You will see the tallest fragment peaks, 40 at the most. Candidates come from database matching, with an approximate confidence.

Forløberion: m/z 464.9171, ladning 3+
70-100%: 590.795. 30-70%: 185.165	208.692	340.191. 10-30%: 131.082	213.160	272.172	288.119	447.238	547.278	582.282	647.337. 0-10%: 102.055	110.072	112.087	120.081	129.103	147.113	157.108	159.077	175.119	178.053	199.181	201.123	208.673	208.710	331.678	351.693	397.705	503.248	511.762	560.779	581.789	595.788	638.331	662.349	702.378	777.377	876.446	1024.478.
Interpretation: VLSAEVDNHRPR
P(correct): 0.99
Also possible: none in contention
Mods: none | Calculated monoisotopic mass: 1391.7270 Da | Precursor error: +1.8 ppm | Intensity explained: 79% | Cleavages seen: 9 of 11 | Measured neutral mass: 1391.729 Da
Fragment ions:
102.06 → Imm-E
110.07 → Imm-H
112.09 → Imm-R-NH3
131.08 → int SA-CO
157.11 → y1-H2O+
159.08 → int SA
175.12 → y1+
185.17 → a2+
201.12 → int LS
213.16 → b2+
272.17 → y2+
288.12 → int SAE
331.68 → y5-NH3++
340.19 → y5++
397.71 → y6++
447.24 → y7++
503.25 → y8-NH3++
511.76 → y8++
547.28 → y9++
581.79 → y10-H2O++
582.28 → y10-NH3++
590.80 → y10++
638.33 → y11-H2O++
647.34 → y11++
662.35 → y5-NH3+
777.38 → y6-NH3+
876.45 → y7-NH3+

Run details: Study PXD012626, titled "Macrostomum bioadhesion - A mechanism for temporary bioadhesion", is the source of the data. The sample is from Macrostomum lignano. Experimental condition: strain: DV1; material: tail tissue; extract: deglycosylated. Proteins were subjected to digestion with trypsin. MS2 spectra: HCD, acquired on Q Exactive.